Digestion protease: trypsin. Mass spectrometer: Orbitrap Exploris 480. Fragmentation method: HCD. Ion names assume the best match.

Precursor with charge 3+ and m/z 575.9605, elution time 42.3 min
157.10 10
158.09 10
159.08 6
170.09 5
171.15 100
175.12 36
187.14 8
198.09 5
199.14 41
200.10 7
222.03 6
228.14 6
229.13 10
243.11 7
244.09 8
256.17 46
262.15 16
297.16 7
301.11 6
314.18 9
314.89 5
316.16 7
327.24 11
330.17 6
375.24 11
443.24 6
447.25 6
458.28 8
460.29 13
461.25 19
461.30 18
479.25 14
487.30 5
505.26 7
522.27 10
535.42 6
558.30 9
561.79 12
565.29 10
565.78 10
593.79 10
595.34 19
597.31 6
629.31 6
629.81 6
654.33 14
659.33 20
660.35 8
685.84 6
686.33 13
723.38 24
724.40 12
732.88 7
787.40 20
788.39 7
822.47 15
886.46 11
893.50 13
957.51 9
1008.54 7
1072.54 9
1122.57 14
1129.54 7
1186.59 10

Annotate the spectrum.
- 175.12: y1 +R
- 262.15: y2 +S
- 375.24: y3 +I
- 522.27: y4 +M[Oxidation]
- 659.33: y5 +H
- 330.17: y5^2
- 787.40: y6 +Q
- 886.46: y7 +V
- 957.51: y8 +A
- 479.25: y8^2
- 1072.54: y9 +N[Deamidated]
- 1129.54: y10 +G
- 565.29: y10^2
- 593.79: y11^2 +G
- 629.31: y12^2 +A
- 686.33: y14^2 +GG
- 199.14: b2 +VV
- 256.17: b3 +G
- 732.88: b16^2
- 158.09: y1-NH3
- 595.34: y5-CH4SO
- 893.50: y8-CH4SO
- 447.25: y8-CH4SO^2
- 1122.57: y11-CH4SO
- 597.31: y12-CH4SO^2
- 654.33: y14-CH4SO^2
- 1186.59: b14-H2O
- 171.15: a2
- 157.10: int. VG
- 228.14: int. VQ
- 244.09: int. GN[Deamidated]A
- 629.81: y12^2 M+1

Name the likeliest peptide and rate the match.
VVGVGGAGGN[Deamidated]AVQHM[Oxidation]ISR (confidence 0.98)

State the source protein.
Cell division protein FtsZ (ftsZ, Q1LIN1), residues 18 to 35.

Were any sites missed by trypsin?
It has none.

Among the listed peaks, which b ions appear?
b2, b3 and b16.

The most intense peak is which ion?
The ion at m/z 171.15 is a2, corresponding to the first 2 residues (VV), charge 1+, minus CO.